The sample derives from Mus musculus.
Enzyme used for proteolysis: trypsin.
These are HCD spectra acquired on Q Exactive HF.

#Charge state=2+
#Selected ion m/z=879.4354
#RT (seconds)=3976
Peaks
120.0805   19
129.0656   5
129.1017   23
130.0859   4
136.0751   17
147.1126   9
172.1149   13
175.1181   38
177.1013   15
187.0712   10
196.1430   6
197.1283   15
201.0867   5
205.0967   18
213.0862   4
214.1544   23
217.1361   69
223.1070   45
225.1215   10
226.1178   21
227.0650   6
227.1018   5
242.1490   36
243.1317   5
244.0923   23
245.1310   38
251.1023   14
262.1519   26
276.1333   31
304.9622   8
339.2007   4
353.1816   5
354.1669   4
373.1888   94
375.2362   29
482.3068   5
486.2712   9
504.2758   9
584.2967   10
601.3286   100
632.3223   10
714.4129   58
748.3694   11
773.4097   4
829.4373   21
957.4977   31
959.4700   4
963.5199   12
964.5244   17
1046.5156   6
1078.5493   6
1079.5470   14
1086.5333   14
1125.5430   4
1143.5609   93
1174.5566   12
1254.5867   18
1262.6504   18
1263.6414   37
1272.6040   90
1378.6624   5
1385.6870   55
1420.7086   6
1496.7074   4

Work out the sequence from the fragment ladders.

A neutral mass of 1756.856 Da follows from the precursor at m/z 879.4354 with charge 2+.

Reading the y ions from the C-terminus, with water plus a proton (19.018) as the start:
y1 175.1181: +156.1003 = R
y2 262.1519: +87.0338 = S
y3 375.2362: +113.0843 = L/I
y4 504.2758: +129.0396 = E
y5 601.3286: +97.0528 = P
y6 714.4129: +113.0843 = L/I
y7 829.4373: +115.0244 = D
y8 957.4977: +128.0604 = Q
y9 1086.5333: +129.0356 = E
y10 1143.5609: +57.0276 = G
y11 1272.6040: +129.0431 = E
y12 1385.6870: +113.0830 = L/I
MH+ - last y ion: 372.18 = perhaps W + W

b series, N-terminal residue first, counted from a proton (1.007):
b2 245.1310: +244.1237 = perhaps F + P, or L/I + M (order unknown)
b3 373.1888: +128.0578 = Q
b4 486.2712: +113.0824 = L/I
b ion 1254.5867: +768.3155 = residues left unassigned

The steps fix {244.1237}QLEGEQDLPELSR, where a mass stands for residues that they leave open. L stands for leucine or isoleucine, which have the same mass.

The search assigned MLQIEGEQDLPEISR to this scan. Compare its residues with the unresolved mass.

Gap 244.1237 -> ML (244.125)
Total: 1756.867 Da calculated, 1756.856 Da from the precursor.

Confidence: high, 99%
Interpreted peaks:
- 175.1181: y1
- 187.0712: EG internal
- 214.1544: LQ-CO internal
- 217.1361: a2
- 225.1215: IE-H2O internal
- 227.1018: PE internal
- 242.1490: LQ internal
- 243.1317: IE internal
- 244.0923: QD internal
- 245.1310: b2
- 262.1519: y2
- 373.1888: b3
- 375.2362: y3
- 486.2712: b4
- 504.2758: y4
- 584.2967: y5-NH3
- 601.3286: y5
- 714.4129: y6
- 748.3694: y13-H2O 2+
- 829.4373: y7
- 957.4977: y8
- 1086.5333: y9
- 1125.5430: y10-H2O
- 1143.5609: y10
- 1254.5867: b11
- 1272.6040: y11
- 1385.6870: y12